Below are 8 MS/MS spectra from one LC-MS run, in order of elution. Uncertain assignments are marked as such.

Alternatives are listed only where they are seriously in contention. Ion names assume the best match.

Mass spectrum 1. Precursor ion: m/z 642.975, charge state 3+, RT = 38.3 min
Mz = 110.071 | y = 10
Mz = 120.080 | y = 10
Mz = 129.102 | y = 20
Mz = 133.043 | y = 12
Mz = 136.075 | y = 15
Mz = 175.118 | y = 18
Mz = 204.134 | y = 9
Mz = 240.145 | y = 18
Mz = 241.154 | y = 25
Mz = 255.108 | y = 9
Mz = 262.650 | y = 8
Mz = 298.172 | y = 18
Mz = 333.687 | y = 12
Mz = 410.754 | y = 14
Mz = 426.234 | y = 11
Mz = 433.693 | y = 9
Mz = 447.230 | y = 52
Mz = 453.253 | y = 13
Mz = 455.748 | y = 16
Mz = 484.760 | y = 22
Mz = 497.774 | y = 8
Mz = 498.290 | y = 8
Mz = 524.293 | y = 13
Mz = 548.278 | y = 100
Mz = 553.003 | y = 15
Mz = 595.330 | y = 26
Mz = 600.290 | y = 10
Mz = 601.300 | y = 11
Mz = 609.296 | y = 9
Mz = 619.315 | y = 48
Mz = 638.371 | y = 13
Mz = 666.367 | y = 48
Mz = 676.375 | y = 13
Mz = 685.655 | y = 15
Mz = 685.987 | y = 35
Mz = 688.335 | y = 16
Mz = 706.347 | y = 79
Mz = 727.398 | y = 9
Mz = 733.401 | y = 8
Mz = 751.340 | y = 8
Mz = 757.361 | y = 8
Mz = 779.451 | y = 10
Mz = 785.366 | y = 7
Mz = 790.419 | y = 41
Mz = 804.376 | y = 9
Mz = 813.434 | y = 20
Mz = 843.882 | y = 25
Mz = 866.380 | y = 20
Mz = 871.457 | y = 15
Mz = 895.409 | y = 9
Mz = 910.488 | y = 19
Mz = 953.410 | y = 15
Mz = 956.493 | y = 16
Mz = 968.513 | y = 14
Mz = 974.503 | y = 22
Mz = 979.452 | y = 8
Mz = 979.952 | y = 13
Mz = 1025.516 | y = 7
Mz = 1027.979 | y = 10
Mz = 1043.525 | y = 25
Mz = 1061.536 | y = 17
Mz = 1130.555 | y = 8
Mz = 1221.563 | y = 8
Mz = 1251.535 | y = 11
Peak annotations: 175.118 (y1 +R), 447.230 (y4 +GTN), 548.278 (y5 +T), 619.315 (y6 +A), 706.347 (y7 +S), 866.380 (y8 +C[Carbamidomethyl]), 433.693 (y8^2+), 953.410 (y9 +S), 1251.535 (y13), 751.340 (y15^2+ +LH), 843.882 (y17^2+ +GQ), 241.154 (b2 +[Formyl]-VL), 298.172 (b3 +G), 426.234 (b4 +Q), 676.375 (b6 +LH), 733.401 (b7 +G), 790.419 (b8 +G), 974.503 (b10 +PS), 1061.536 (b11 +S), 1221.563 (b12 +C[Carbamidomethyl]), 601.300 (y6-H2O), 688.335 (y7-H2O), 956.493 (b10-H2O), 1043.525 (b11-H2O), 110.071 (imm. H), 133.043 (imm. C(cam))
Proposed peptide: [Formyl]-VLGQLHGGPSSC[Carbamidomethyl]SATGTNR 85%; or none of these 15%
Calculated mass: 1925.9014 Da | From protein: Protease 1 (P15636) | Location: 410-428 | Species: Achromobacter lyticus | Order not fixed by the main ion series: V1-L2, L5-H6, P9-S10, G16-N18

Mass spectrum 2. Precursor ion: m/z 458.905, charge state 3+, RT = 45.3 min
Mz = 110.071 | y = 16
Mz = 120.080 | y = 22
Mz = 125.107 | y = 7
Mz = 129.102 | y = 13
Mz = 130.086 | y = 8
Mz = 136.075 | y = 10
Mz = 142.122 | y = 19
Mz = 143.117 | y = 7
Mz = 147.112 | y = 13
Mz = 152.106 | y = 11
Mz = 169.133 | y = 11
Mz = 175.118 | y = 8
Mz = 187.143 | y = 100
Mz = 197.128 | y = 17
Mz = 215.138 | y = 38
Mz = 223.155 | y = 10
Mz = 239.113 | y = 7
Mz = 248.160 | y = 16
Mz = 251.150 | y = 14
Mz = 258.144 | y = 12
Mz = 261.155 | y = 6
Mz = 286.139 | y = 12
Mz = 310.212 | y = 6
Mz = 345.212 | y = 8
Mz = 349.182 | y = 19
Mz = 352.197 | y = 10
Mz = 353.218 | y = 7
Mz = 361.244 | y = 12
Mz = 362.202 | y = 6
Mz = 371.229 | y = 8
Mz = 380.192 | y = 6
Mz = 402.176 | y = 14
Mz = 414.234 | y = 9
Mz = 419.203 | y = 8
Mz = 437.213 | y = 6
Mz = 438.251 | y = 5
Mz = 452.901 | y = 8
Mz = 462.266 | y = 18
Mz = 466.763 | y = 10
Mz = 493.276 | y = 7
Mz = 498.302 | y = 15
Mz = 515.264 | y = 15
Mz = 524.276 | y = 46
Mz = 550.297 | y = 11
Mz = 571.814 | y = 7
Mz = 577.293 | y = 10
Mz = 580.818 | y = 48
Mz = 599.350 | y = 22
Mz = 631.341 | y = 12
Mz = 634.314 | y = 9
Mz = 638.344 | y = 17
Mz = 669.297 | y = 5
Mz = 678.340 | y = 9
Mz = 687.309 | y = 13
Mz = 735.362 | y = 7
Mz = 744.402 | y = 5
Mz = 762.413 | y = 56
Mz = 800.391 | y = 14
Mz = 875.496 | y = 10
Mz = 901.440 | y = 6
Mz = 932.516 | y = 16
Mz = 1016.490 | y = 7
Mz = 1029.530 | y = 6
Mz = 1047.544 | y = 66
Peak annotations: 175.118 (y1 +R), 349.182 (y3 +SS), 462.266 (y4 +L), 577.293 (y5 +D), 678.340 (y6 +T), 251.150 (b2 +HI), 437.213 (b3 +E[Carbamidomethyl]), 550.297 (b4 +I), 419.203 (b3-H2O), 223.155 (a2), 452.901 (parent-H2O^3+), 110.071 (imm. H), 120.080 (imm. F)
Proposed peptide: HIE[Carbamidomethyl]IFTDLSSR 70%; or none of these 30%

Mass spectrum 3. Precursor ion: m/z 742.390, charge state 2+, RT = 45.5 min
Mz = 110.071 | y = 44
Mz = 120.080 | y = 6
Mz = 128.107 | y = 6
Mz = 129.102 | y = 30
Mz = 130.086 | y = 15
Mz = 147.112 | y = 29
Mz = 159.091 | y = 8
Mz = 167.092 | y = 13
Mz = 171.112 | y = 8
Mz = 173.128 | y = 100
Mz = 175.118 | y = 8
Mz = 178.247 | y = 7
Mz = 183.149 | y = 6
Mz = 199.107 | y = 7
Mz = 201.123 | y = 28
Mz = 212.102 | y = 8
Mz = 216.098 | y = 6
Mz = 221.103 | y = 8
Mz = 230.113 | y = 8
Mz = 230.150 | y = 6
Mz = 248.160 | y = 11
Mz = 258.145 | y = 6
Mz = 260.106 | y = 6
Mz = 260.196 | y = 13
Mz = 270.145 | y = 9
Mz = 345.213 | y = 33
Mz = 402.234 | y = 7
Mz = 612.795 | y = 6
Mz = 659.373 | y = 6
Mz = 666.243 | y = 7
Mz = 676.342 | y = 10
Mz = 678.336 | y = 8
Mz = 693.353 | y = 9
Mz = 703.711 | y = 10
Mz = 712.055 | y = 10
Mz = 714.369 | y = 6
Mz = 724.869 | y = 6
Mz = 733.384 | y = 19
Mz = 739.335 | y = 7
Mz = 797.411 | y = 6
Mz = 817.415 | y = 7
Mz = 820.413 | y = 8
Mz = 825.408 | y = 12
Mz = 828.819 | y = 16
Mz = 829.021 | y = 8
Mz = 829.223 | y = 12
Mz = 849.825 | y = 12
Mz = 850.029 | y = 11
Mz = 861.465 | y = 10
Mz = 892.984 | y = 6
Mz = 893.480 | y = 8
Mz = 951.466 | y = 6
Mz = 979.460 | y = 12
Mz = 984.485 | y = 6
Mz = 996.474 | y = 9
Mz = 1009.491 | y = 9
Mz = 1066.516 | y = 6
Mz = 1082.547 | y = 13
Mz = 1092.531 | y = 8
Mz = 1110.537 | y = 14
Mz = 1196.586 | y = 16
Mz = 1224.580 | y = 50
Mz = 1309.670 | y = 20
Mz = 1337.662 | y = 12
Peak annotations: 147.112 (y1 +K), 260.196 (y2 +I), 659.373 (y6), 260.106 (b2 +VC[Carbamidomethyl]), 678.336 (b5 +TFR[Methyl]), 825.408 (b6 +F), 1009.491 (b8 +PS), 1110.537 (b9 +T), 1224.580 (b10 +N), 612.795 (b10^2+), 1337.662 (b11 +I), 129.102 (y1-H2O), 130.086 (y1-NH3), 1092.531 (b9-H2O), 797.411 (a6), 1082.547 (a9), 1196.586 (a10), 1309.670 (a11), 733.384 (parent-H2O^2+), 120.080 (imm. F)
Proposed peptide: VC[Carbamidomethyl]TFR[Methyl]FPSTNIK 85%; or none of these 15%
Calculated mass: 1482.7653 Da | From protein: Forkhead box protein K2 (FOXK2, Q01167) | Location: 140-151 | Species: Homo sapiens | Order not fixed by the main ion series: V1-C2, T3-R5, P7-S8

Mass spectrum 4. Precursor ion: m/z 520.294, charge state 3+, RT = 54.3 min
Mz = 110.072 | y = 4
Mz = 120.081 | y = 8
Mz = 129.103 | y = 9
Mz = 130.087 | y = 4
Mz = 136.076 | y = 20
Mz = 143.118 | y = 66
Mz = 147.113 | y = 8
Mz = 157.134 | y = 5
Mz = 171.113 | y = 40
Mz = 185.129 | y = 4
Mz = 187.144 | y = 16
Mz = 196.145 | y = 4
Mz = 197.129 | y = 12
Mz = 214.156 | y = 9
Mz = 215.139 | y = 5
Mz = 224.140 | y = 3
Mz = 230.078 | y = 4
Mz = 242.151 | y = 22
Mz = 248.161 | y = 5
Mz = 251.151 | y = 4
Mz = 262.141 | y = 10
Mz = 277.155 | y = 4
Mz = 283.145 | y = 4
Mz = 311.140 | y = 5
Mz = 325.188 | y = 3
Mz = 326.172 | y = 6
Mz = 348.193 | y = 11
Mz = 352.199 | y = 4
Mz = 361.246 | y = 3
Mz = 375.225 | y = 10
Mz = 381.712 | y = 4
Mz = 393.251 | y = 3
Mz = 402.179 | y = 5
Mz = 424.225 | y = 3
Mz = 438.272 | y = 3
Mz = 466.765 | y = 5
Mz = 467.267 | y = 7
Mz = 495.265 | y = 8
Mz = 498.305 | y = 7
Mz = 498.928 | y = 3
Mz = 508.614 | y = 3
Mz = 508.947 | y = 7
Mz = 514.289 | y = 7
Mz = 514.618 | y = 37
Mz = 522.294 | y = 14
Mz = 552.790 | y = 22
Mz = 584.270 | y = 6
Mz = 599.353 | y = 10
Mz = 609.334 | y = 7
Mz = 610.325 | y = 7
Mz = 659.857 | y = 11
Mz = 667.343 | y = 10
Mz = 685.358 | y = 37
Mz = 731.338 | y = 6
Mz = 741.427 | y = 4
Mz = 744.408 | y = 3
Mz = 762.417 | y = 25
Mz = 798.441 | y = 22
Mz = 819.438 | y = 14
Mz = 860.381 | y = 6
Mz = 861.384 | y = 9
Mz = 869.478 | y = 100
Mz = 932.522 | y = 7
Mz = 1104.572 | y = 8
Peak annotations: no ion series assigned
Proposed peptide: none found

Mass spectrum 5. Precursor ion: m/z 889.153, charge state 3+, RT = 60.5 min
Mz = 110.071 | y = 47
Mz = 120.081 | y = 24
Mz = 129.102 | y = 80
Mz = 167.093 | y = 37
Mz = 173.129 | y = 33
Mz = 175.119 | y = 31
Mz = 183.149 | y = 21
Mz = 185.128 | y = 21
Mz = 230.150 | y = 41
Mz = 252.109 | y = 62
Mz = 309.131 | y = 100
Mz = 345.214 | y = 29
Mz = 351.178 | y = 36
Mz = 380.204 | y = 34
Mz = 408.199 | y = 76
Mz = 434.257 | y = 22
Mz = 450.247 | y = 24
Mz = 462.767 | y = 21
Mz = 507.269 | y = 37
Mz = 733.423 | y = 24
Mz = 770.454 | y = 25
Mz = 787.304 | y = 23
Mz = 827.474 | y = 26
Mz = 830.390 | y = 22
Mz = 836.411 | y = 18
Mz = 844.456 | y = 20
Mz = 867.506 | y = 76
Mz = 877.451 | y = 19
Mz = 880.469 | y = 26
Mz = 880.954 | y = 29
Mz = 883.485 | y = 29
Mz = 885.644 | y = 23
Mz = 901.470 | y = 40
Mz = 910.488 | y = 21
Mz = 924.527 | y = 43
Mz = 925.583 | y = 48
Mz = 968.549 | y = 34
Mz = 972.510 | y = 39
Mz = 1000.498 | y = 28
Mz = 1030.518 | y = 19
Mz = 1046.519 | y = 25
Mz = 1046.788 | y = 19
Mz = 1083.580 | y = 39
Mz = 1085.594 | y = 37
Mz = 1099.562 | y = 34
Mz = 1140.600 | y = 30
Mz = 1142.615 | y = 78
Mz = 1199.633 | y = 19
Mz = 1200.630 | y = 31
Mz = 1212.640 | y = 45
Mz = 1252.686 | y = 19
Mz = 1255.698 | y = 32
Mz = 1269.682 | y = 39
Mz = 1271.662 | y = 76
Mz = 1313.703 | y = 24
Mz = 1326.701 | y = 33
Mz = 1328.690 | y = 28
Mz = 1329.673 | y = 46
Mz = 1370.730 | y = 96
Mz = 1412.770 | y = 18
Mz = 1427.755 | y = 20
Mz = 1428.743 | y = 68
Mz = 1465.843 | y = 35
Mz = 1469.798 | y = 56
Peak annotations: 770.454 (y7), 867.506 (y8 +P), 434.257 (y8^2+), 968.549 (y9 +T), 1083.580 (y10 +D), 1269.682 (y12 +SV), 830.390 (b7), 1000.498 (b9 +GI), 1099.562 (b10 +V), 1212.640 (b11 +I), 129.102 (y1-H2O), 883.485 (parent-NH3^3+)
Proposed peptide: IKTEDGE[Carbamidomethyl]GIVIALSVDTPPAAVREK 10%; or IKTED[Carbamidomethyl]GEGIVIALSVDTPPAAVREK 10%; or IKTE[Carbamidomethyl]DGEGIVIALSVDTPPAAVREK 10%; or [Carbamidomethyl]-IKTEDGEGIVIALSVDTPPAAVREK 5%; or none of these 65%

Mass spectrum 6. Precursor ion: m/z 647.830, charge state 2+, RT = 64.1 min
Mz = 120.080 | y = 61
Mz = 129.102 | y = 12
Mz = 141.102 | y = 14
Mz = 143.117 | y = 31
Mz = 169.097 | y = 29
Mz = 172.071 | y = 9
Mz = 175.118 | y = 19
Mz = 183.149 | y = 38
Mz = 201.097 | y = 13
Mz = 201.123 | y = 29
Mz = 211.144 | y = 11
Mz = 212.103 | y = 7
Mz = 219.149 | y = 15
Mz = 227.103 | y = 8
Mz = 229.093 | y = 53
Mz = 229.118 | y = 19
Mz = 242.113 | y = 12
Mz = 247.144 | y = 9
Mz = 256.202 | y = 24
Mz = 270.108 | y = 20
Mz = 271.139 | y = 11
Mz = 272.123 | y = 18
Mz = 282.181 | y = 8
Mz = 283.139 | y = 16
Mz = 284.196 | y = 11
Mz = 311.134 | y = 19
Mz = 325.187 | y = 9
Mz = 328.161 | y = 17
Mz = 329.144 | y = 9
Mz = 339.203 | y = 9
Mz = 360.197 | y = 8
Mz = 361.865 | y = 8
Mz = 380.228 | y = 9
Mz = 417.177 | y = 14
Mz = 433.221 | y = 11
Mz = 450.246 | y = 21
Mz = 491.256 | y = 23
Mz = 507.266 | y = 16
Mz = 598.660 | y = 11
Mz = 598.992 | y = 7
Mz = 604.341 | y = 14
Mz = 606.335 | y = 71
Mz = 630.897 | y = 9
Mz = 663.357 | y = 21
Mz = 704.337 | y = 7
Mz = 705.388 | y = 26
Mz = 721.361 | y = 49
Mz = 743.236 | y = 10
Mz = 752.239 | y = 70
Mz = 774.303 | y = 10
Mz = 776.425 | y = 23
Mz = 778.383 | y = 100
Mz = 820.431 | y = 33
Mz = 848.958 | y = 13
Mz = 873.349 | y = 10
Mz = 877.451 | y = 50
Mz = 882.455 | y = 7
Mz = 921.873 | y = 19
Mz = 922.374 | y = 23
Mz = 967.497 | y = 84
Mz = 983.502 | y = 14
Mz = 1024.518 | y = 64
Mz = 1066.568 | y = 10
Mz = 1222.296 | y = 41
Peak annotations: 175.118 (y1 +R), 450.246 (y3 +FQ), 606.335 (y5 +GV), 721.361 (y6 +D), 820.431 (y7 +V), 967.497 (y8 +F), 1066.568 (y9 +V), 172.071 (b1 +[Carbamidomethyl]-N), 229.093 (b2 +G), 328.161 (b3 +V), 433.221 (y3-NH3), 704.337 (y6-NH3), 311.134 (b3-NH3), 201.097 (a2), 272.123 (internal-VDG), 120.080 (imm. F)
Proposed peptide: [Carbamidomethyl]-NGVFVDGVFQR 70%; or none of these 30%

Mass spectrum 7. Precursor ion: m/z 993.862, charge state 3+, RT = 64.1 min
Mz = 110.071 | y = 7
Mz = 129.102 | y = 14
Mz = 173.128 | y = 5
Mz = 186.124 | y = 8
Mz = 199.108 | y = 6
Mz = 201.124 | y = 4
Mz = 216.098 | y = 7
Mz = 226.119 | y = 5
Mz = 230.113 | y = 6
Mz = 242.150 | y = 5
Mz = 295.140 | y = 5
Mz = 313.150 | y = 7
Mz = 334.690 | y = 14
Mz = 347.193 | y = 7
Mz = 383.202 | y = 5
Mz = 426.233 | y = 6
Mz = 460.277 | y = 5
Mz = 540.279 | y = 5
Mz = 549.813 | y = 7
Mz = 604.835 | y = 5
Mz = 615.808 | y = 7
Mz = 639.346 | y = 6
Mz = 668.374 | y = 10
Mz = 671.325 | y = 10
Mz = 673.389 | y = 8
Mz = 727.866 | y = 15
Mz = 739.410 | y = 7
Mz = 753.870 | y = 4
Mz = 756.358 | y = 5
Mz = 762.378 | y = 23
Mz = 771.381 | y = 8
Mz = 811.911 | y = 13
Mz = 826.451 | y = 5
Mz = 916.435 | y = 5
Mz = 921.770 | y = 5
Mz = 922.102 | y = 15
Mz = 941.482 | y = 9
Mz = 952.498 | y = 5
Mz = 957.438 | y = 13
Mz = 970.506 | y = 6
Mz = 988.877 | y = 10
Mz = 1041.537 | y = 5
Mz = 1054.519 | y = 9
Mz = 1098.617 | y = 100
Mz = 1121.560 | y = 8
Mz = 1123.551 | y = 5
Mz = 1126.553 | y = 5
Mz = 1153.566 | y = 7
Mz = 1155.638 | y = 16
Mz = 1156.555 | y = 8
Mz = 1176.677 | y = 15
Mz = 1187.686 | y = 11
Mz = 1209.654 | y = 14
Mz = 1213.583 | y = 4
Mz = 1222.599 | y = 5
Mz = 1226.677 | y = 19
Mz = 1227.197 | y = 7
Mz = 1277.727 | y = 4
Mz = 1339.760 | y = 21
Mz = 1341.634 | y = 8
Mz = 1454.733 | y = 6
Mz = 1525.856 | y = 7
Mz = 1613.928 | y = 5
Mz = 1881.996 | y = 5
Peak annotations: 347.193 (y3 +AEK), 460.277 (y4 +L), 673.389 (y6 +NV), 1098.617 (y10), 549.813 (y10^2+), 1226.677 (y11 +Q), 1339.760 (y12 +L), 1525.856 (y14 +SV), 216.098 (b3 +GTG), 739.410 (b8), 826.451 (b9 +S), 970.506 (b11 +GS), 1041.537 (b12 +A), 1156.555 (b13 +D), 1213.583 (b14 +G), 1341.634 (b15 +Q), 671.325 (b15^2+), 1454.733 (b16 +L), 727.866 (b16^2+), 771.381 (b17^2+ +S), 941.482 (b20^2+ +VLQ), 129.102 (y1-H2O), 1209.654 (y11-NH3), 604.835 (y11-H2O^2+), 383.202 (b4-H2O), 952.498 (b11-H2O), 762.378 (b17-H2O^2+), 811.911 (b18-H2O^2+), 173.128 (internal-LS-CO), 201.124 (internal-LS), 226.119 (internal-QP), 242.150 (internal-QL), 295.140 (internal-PNT-H2O), 313.150 (internal-PNT), 426.233 (internal-PNTI), 540.279 (internal-PNTIN), 639.346 (internal-PNTINV)
Proposed peptide: GTGK[Carbamidomethyl]PGALSGSADGQLSVLQPNTINVLAEK 35%; or [Carbamidomethyl]-GTGKPGALSGSADGQLSVLQPNTINVLAEK 35%; or none of these 30%

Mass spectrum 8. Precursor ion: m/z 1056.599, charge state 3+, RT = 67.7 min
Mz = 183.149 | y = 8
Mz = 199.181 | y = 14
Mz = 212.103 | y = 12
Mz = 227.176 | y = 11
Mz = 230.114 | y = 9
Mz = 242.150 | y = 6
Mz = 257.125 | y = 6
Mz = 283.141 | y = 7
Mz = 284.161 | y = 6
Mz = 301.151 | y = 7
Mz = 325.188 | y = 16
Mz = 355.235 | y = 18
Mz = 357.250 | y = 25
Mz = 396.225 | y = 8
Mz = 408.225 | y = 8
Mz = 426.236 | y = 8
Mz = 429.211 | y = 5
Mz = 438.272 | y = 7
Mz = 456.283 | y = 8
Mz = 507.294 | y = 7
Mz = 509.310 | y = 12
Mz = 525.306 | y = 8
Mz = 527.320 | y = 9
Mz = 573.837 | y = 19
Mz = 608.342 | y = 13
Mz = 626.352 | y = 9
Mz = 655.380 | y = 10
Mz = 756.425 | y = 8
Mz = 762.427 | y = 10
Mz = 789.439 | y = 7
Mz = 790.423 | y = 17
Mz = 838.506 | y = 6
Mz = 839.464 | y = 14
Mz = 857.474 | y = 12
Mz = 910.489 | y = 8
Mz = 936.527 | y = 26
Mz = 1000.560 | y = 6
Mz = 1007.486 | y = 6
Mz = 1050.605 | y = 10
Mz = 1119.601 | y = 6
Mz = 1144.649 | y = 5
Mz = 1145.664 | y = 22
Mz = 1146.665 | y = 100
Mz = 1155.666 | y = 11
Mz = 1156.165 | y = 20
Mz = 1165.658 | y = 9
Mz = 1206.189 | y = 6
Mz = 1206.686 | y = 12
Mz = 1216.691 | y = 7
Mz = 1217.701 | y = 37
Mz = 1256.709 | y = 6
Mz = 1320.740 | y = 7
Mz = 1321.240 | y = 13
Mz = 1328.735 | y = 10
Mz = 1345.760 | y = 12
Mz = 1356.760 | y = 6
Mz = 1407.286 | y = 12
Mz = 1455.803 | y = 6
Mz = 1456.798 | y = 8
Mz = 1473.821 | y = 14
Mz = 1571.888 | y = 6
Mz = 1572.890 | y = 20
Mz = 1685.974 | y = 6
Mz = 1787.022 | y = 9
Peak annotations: 357.250 (y3 +PIK), 936.527 (y8), 525.306 (y9^2+ +L), 1146.665 (y10 +P), 573.837 (y10^2+), 1217.701 (y11 +A), 1345.760 (y12 +Q), 1473.821 (y13 +Q), 1572.890 (y14 +V), 1685.974 (y15 +I), 1787.022 (y16 +T), 1156.165 (y21^2+), 1206.686 (y22^2+ +T), 1321.240 (y24^2+ +QT), 1356.760 (y25^2+ +A), 1407.286 (y26^2+ +T), 227.176 (b2 +II), 355.235 (b3 +Q), 456.283 (b4 +T), 527.320 (b5 +A), 655.380 (b6 +Q), 756.425 (b7 +T), 857.474 (b8 +T), 1328.735 (y12-NH3), 1456.798 (y13-NH3), 438.272 (b4-H2O), 509.310 (b5-H2O), 839.464 (b8-H2O), 199.181 (a2), 1050.605 (parent-H2O^3+), 212.103 (internal-QT-H2O), 230.114 (internal-QT), 242.150 (internal-IQ), 257.125 (internal-QQ), 283.141 (internal-QTA-H2O), 301.151 (internal-QTA), 325.188 (internal-PVQ), 396.225 (internal-PLGQ), 426.236 (internal-TPVQ), 429.211 (internal-QTAQ), 626.352 (internal-PVQTVT)
Proposed peptide: IIQTAQTTPVQTVTIVQQAPLGQH[Oxidation]QLPIK 70%; or none of these 30%

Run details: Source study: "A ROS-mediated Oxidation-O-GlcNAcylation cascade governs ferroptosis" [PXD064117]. Species sampled: Homo sapiens. Sample conditions: material: immunoprecipitated FOXK2 protein; extract: FOXK2 immunoprecipitation, S-Trap digest. The digestion used trypsin. Instrument: Orbitrap Fusion Lumos (fragmentation by HCD).